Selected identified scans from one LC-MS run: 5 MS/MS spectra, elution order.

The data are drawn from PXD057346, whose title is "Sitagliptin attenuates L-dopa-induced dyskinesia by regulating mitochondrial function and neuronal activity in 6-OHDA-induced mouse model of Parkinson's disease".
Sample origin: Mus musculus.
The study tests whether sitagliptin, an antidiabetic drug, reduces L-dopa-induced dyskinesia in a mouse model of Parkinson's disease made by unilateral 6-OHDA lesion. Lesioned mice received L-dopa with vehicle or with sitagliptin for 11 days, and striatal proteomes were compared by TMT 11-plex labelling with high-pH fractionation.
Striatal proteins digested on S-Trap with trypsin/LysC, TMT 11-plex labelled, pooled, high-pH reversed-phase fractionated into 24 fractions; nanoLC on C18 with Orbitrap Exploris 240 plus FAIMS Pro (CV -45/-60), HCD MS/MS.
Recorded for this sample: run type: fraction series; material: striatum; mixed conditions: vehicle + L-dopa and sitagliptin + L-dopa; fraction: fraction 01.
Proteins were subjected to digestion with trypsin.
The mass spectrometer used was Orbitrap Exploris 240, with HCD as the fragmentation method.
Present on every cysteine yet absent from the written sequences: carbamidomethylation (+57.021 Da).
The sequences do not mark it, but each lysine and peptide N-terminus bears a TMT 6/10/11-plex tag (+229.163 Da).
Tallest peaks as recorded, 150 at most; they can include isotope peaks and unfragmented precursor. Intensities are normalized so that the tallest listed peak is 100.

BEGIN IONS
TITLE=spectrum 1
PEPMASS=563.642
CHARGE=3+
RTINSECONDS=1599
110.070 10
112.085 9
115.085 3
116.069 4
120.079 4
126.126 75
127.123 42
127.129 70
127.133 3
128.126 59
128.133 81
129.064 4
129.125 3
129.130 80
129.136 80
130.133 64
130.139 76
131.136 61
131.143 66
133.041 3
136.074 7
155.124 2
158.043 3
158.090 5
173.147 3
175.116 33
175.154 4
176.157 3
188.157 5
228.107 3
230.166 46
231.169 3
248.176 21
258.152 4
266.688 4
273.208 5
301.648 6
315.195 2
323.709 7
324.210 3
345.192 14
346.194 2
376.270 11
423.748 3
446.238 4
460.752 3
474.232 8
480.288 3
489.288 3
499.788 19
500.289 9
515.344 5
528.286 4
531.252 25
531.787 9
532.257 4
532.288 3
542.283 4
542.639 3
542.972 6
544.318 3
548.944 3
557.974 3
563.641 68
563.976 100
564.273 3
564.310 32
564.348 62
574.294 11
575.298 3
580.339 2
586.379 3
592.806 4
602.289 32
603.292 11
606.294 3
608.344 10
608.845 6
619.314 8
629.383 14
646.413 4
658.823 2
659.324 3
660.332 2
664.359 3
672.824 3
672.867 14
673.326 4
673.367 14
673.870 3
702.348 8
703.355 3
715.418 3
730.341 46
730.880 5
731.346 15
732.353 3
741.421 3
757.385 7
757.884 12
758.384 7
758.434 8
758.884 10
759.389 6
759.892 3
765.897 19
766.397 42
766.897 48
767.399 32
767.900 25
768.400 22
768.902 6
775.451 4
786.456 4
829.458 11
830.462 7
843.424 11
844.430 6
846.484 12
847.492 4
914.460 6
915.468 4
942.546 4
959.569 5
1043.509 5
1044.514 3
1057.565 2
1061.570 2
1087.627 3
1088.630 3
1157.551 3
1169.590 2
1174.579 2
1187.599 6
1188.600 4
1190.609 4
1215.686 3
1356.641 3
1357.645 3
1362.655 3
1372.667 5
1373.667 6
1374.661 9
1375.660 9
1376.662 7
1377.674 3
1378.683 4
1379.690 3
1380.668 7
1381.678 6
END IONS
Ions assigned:
y1	175.116
y2(2+)	266.688
y3	646.413
y3(2+)	323.709
y4	775.451
y5	846.484
y5(2+)	423.748
y6	959.569
y6(2+)	480.288
y7	1087.627
y7(2+)	544.318
y9	1215.686
y9(2+)	608.344
y10(2+)	672.867
b1	345.192
b2	474.232
b3	531.252
b4	602.289
b5	730.341
b6	843.424
b7	914.460
b8	1043.509
b9	1157.551
y1-NH3	158.090
y2-NH3	515.344
y3-NH3	629.383
y3-NH3(2+)	315.195
y5-NH3	829.458
y6-NH3	942.546
a2	446.238
a4	574.294
a5	702.348
prec(3+)	563.641
imm(R-NH3)	112.085
cleaved tag	230.166
tag reporter	126.126
tag reporter	127.123
tag reporter	127.129
tag reporter	127.133
tag reporter	128.126
tag reporter	128.133
tag reporter	129.125
tag reporter	129.130
tag reporter	129.136
tag reporter	130.133
tag reporter	130.139
tag reporter	131.136
tag reporter	131.143
cleaved tag isotope	231.169
y3(2+) isotope	324.210
b1 isotope	346.194
b3 isotope	532.257
prec(3+) isotope	563.976
prec(3+) 2nd isotope	564.310
a4 isotope	575.298
b4 isotope	603.292
y9(2+) isotope	608.845
y10(2+) isotope	673.367
y10(2+) 2nd isotope	673.870
a5 isotope	703.355
b5 isotope	731.346
b5 2nd isotope	732.353
y5-NH3 isotope	830.462
b6 isotope	844.430
y5 isotope	847.492
b7 isotope	915.468
b8 isotope	1044.514
y7 isotope	1088.630
Putative peptide: DEGAQLAENKR - 99%
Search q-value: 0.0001
Observed mass: 1687.904 Da

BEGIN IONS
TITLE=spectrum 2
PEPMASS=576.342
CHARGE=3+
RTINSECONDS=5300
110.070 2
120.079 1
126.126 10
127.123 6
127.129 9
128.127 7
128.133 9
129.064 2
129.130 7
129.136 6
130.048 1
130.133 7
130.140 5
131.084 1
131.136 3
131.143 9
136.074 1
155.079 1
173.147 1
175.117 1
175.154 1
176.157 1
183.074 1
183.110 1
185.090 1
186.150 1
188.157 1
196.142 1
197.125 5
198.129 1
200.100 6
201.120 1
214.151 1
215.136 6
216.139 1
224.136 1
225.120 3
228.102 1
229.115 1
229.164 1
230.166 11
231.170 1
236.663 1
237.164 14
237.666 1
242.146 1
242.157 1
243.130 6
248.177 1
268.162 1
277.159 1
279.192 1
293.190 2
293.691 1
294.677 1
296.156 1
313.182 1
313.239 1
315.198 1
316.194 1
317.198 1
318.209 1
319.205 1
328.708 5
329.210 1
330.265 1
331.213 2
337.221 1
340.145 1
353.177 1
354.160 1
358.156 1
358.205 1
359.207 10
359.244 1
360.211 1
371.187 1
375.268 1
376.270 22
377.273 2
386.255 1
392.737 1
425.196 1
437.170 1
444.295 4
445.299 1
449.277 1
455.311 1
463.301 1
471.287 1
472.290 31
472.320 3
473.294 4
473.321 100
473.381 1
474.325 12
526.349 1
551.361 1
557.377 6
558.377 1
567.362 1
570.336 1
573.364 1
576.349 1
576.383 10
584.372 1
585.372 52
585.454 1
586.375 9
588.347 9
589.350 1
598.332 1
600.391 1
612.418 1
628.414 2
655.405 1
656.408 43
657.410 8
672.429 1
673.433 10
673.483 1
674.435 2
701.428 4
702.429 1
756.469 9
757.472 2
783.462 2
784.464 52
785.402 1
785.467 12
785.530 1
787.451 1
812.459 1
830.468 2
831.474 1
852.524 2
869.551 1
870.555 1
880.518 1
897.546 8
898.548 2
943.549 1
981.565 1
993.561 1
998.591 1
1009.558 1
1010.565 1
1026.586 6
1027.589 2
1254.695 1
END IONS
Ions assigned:
y1	376.270
y2	473.321
y2(2+)	237.164
y3	588.347
y3(2+)	294.677
y4	701.428
y5	830.468
y6	943.549
b1	359.207
b2	472.290
b3	585.372
b4	656.408
b5	784.464
b6	897.546
b7	1026.586
b9	1254.695
y1-NH3	359.244
y2-H2O	455.311
y5-H2O	812.459
b3-H2O	567.362
b6-NH3	880.518
b7-NH3	1009.558
a1	331.213
a2	444.295
a3	557.377
a4	628.414
a5	756.469
a6	869.551
a7	998.591
prec-H2O(3+)	570.336
internal AQ	200.100
internal LD-CO	201.120
internal QL-CO	214.151
internal LE-CO	215.136
internal LE-H2O	225.120
internal LD	229.115
internal QL	242.146
internal LE	243.130
internal IAQ	313.182
internal ELD-H2O	340.145
internal QLE-H2O	353.177
internal ELD	358.156
internal QLE	371.187
cleaved tag	230.166
tag reporter	126.126
tag reporter	127.123
tag reporter	127.129
tag reporter	128.127
tag reporter	128.133
tag reporter	129.130
tag reporter	129.136
tag reporter	130.133
tag reporter	130.140
tag reporter	131.136
tag reporter	131.143
internal LE-CO isotope	216.139
cleaved tag isotope	231.170
y2(2+) isotope	237.666
b1 isotope	360.211
y1 isotope	377.273
a2 isotope	445.299
b2 isotope	473.294
y2 isotope	474.325
a3 isotope	558.377
b3 isotope	586.375
y3 isotope	589.350
b4 isotope	657.410
y4 isotope	702.429
a5 isotope	757.472
b5 isotope	785.467
y5 isotope	831.474
a6 isotope	870.555
b6 isotope	898.548
b7-NH3 isotope	1010.565
b7 isotope	1027.589
Putative peptide: ELIAQLELDPK - 99%
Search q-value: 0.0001
Observed mass: 1726.004 Da

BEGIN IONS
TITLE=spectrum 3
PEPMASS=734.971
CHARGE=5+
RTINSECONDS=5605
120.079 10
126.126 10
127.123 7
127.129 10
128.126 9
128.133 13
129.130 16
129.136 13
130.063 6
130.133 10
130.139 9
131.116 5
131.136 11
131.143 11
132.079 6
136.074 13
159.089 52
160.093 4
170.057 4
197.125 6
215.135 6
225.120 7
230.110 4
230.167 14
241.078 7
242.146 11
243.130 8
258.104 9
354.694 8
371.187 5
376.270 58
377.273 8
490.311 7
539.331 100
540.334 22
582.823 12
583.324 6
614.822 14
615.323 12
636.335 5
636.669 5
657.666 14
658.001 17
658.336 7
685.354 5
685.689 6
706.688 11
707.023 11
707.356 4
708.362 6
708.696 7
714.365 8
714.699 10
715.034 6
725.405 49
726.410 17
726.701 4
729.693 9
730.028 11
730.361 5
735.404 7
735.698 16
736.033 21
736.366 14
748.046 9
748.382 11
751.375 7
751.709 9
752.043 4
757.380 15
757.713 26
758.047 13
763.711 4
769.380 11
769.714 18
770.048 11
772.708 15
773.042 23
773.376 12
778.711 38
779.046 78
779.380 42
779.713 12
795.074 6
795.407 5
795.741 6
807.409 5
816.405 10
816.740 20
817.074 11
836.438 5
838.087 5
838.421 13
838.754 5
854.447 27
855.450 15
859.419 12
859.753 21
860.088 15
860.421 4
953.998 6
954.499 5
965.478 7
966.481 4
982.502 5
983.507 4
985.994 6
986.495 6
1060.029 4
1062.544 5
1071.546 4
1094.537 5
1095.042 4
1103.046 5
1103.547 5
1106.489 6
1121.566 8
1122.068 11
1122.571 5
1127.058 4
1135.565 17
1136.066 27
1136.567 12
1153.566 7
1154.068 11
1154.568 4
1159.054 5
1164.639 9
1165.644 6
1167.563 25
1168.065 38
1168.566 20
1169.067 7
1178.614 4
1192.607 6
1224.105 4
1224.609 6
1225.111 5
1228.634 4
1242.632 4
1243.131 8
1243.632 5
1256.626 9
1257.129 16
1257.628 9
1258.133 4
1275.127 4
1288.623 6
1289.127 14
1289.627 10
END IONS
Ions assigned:
y1	376.270
y2	539.331
y3	725.405
y4	854.447
y5	982.502
b8	1228.634
b8(2+)	614.822
b14(2+)	985.994
b14(3+)	657.666
b15(3+)	706.688
b16(2+)	1103.046
b17(2+)	1167.563
b17(3+)	778.711
b18(2+)	1224.105
b18(3+)	816.405
b19(2+)	1288.623
b19(3+)	859.419
y3-NH3(2+)	354.694
y4-H2O	836.438
y5-NH3	965.478
b8-CH4SO	1164.639
b16-NH3(2+)	1094.537
b17-NH3(2+)	1159.054
internal EL-CO	215.135
internal EL-H2O	225.120
internal QE-CO	230.110
internal LQ	242.146
internal EL	243.130
internal QE	258.104
internal ELQ	371.187
imm(F)	120.079
imm(Y)	136.074
imm(W)	159.089
cleaved tag	230.167
tag reporter	126.126
tag reporter	127.123
tag reporter	127.129
tag reporter	128.126
tag reporter	128.133
tag reporter	129.130
tag reporter	129.136
tag reporter	130.133
tag reporter	130.139
tag reporter	131.136
tag reporter	131.143
imm(W) isotope	160.093
y1 isotope	377.273
y2 isotope	540.334
b8(2+) isotope	615.323
b14(3+) isotope	658.001
b14(3+) 2nd isotope	658.336
b15(3+) isotope	707.023
b15(3+) 2nd isotope	707.356
y3 isotope	726.410
b17(3+) isotope	779.046
b17(3+) 2nd isotope	779.380
b17(3+) 3rd isotope	779.713
b18(3+) isotope	816.740
b18(3+) 2nd isotope	817.074
y4 isotope	855.450
b19(3+) isotope	859.753
b19(3+) 2nd isotope	860.088
b19(3+) 3rd isotope	860.421
y5-NH3 isotope	966.481
y5 isotope	983.507
b14(2+) isotope	986.495
b16-NH3(2+) isotope	1095.042
b16(2+) isotope	1103.547
b8-CH4SO isotope	1165.644
b17(2+) isotope	1168.065
b17(2+) 2nd isotope	1168.566
b17(2+) 3rd isotope	1169.067
b18(2+) isotope	1224.609
b18(2+) 2nd isotope	1225.111
b19(2+) isotope	1289.127
b19(2+) 2nd isotope	1289.627
Putative peptide: LRPEM[Oxidation]LQDLRENTEFSELELQEWYK - 99%
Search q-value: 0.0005
Observed mass: 3669.819 Da

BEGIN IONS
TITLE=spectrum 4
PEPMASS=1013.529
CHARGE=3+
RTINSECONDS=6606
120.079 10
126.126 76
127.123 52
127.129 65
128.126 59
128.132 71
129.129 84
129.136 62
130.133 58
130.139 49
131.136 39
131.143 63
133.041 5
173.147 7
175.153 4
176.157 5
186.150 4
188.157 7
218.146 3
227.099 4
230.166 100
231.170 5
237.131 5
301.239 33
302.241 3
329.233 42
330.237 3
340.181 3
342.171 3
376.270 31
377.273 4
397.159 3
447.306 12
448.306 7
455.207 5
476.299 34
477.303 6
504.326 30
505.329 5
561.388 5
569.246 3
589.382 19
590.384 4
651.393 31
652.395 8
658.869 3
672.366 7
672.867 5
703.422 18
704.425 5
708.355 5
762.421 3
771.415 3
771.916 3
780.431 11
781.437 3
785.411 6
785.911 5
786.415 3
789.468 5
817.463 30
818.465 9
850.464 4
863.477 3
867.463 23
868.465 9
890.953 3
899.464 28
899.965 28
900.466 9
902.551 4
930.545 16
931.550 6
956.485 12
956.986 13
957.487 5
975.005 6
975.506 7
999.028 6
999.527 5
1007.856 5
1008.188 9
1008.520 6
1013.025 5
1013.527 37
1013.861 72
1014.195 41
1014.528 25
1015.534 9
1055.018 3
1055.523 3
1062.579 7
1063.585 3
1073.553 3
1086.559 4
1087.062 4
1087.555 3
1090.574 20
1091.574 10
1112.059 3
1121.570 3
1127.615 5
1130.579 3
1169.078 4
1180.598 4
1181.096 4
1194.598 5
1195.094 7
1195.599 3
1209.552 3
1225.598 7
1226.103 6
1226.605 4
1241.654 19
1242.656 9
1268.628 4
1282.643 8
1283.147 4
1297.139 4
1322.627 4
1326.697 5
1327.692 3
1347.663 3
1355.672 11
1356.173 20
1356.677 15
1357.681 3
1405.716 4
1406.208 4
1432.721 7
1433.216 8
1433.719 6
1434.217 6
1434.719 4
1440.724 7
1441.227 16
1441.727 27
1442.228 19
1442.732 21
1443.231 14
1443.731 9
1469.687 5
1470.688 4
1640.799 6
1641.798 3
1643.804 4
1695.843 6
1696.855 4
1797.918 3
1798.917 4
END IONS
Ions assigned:
y1	376.270
y2	447.306
y3	504.326
y4	651.393
y5	780.431
y6	867.463
y8	1127.615
y9	1241.654
y13	1695.843
y15(2+)	975.005
y16(2+)	1055.018
y19(2+)	1225.598
y21(2+)	1355.672
b1	329.233
b2	476.299
b3	589.382
b4	703.422
b5	817.463
b6	930.545
b7	1090.574
b9(2+)	672.366
b11(2+)	785.411
b13	1797.918
b13(2+)	899.464
b14(2+)	956.485
b16(2+)	1086.559
b18(2+)	1194.598
y5-H2O	762.421
b7-NH3	1073.553
b9-NH3	1326.697
b13-NH3(2+)	890.953
b17-NH3(2+)	1121.570
a1	301.239
a3	561.388
a5	789.468
a6	902.551
a7	1062.579
prec-NH3(3+)	1007.856
prec(3+)	1013.527
internal PE	227.099
internal PEI	340.181
internal LNN	342.171
internal PEID	455.207
internal PEIDN	569.246
internal PRPEID	708.355
imm(F)	120.079
imm(C(cam))	133.041
cleaved tag	230.166
tag reporter	126.126
tag reporter	127.123
tag reporter	127.129
tag reporter	128.126
tag reporter	128.132
tag reporter	129.129
tag reporter	129.136
tag reporter	130.133
tag reporter	130.139
tag reporter	131.136
tag reporter	131.143
cleaved tag isotope	231.170
a1 isotope	302.241
b1 isotope	330.237
y1 isotope	377.273
y2 isotope	448.306
b2 isotope	477.303
y3 isotope	505.329
b3 isotope	590.384
y4 isotope	652.395
b9(2+) isotope	672.867
b4 isotope	704.425
y5 isotope	781.437
b11(2+) isotope	785.911
b11(2+) 2nd isotope	786.415
b5 isotope	818.465
y6 isotope	868.465
b13(2+) isotope	899.965
b13(2+) 2nd isotope	900.466
b6 isotope	931.550
b14(2+) isotope	956.986
b14(2+) 2nd isotope	957.487
y15(2+) isotope	975.506
prec-NH3(3+) isotope	1008.188
prec-NH3(3+) 2nd isotope	1008.520
prec(3+) isotope	1013.861
prec(3+) 2nd isotope	1014.195
prec(3+) 3rd isotope	1014.528
y16(2+) isotope	1055.523
a7 isotope	1063.585
b16(2+) isotope	1087.062
b16(2+) 2nd isotope	1087.555
b7 isotope	1091.574
b18(2+) isotope	1195.094
b18(2+) 2nd isotope	1195.599
y19(2+) isotope	1226.103
y19(2+) 2nd isotope	1226.605
y9 isotope	1242.656
b9-NH3 isotope	1327.692
y21(2+) isotope	1356.173
y21(2+) 2nd isotope	1356.677
y13 isotope	1696.855
b13 isotope	1798.917
Putative peptide: VFLNNLCPRPEIDNIFSEFGAK - 99%
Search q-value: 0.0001
Observed mass: 3037.565 Da

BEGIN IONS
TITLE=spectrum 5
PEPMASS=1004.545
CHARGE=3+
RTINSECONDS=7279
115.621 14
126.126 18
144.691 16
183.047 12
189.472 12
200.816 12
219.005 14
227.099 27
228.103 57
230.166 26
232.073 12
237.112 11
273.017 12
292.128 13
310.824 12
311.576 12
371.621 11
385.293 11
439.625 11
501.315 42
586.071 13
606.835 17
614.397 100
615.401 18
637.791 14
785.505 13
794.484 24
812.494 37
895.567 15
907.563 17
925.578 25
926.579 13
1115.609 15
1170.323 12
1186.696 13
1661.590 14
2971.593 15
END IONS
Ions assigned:
y2	292.128
y8	1186.696
b3	501.315
b4	614.397
b6	812.494
b7	925.578
b6-H2O	794.484
b7-H2O	907.563
internal PDKVIL	895.567
cleaved tag	230.166
tag reporter	126.126
b4 isotope	615.401
b7 isotope	926.579
Putative peptide: SALLPTIPETEDEISPDKVILCL - 90%
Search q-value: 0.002
Observed mass: 3010.613 Da